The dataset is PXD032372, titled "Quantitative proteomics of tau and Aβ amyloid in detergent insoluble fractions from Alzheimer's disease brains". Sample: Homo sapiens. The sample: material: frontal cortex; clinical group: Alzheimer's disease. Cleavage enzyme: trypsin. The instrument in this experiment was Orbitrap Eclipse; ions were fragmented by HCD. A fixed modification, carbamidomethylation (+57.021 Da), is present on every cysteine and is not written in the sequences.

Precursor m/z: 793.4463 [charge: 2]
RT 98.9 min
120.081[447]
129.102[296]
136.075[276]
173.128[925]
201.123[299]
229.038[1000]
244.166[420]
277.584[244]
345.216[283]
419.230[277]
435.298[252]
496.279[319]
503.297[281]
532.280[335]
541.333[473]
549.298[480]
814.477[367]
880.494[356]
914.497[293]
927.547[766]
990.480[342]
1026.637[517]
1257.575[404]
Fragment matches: 927.547 is y(9) | 1026.637 is y(10) | 541.333 is y(5) | 244.166 is y(2) | 814.477 is y(8) | 496.279 is b(5)-CH4SO | 129.102 is y(1)-H2O | 345.216 is y(3)
Plausible peptides:
  GLEM(ox)LVLTATPVTPK (highly likely)
PTMs: oxidation on M4
Formula: C71H124N16O22S
Calculated mass: 1584.8797 Da
Error: -1.0 ppm
Matched intensity: 36%
Backbone bonds with an ion: 6 of 14
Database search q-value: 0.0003
Taxon: Homo sapiens
Measured neutral mass: 1584.878 Da
Order taken from the database: G1-L5, T8-T10, P11-V12, P14-K15